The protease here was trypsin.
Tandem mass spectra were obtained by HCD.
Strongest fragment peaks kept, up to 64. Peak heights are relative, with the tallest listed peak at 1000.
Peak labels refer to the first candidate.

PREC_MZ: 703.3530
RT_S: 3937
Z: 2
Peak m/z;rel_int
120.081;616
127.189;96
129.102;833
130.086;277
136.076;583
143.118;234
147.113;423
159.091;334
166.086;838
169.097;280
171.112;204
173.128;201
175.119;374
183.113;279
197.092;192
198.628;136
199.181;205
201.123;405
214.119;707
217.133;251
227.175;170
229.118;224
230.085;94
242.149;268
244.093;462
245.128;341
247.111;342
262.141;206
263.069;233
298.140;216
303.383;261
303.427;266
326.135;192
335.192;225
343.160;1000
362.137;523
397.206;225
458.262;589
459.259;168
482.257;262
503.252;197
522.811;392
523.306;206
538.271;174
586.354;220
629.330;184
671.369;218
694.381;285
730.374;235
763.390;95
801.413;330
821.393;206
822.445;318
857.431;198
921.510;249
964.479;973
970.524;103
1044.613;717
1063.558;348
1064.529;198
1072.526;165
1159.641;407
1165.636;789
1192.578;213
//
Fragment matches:
| m/z | ion |
|---|---|
| 120.081 | imm. F |
| 129.102 | y1-H2O |
| 130.086 | y1-NH3 |
| 136.076 | imm. Y |
| 147.113 | y1 |
| 197.092 | b2-NH3 |
| 214.119 | b2 |
| 326.135 | b3-NH3 |
| 335.192 | y3 |
| 343.160 | b3 |
| 482.257 | y4 |
| 629.330 | y5 |
| 730.374 | y6 |
| 801.413 | y7 |
| 964.479 | y8 |
| 1063.558 | y9 |
| 1192.578 | y10 |
Match: VNEVYATFFTSK
Confidence in the match: 0.99
Modifications: none
Precursor error: -0.8 ppm
Bonds covered: 9 of 11
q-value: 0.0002